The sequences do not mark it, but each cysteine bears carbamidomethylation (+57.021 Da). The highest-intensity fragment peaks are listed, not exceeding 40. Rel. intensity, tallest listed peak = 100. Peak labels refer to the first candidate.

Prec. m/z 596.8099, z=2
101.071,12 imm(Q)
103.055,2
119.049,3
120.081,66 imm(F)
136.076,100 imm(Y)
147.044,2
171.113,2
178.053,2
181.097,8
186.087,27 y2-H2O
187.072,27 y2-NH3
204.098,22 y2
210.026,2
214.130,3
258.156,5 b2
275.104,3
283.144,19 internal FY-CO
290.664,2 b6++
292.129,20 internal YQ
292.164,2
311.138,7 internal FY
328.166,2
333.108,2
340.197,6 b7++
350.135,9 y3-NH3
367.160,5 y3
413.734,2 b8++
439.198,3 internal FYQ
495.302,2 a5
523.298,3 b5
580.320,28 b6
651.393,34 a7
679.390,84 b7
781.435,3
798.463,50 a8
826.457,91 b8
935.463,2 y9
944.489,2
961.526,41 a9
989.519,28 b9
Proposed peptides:
1. RTPPAGVFYQG 99%
Mods: none | Molecular formula: C55H81N15O15 | Intensity explained: 95% | Backbone bonds with an ion: 6 of 10 | Cleavage: one end was not made by the enzyme | Order taken from the database: R1-T2, P3-A5, Q10-G11

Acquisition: Digestion of the proteins employed trypsin. Spectra were acquired by HCD fragmentation; the instrument was Q Exactive.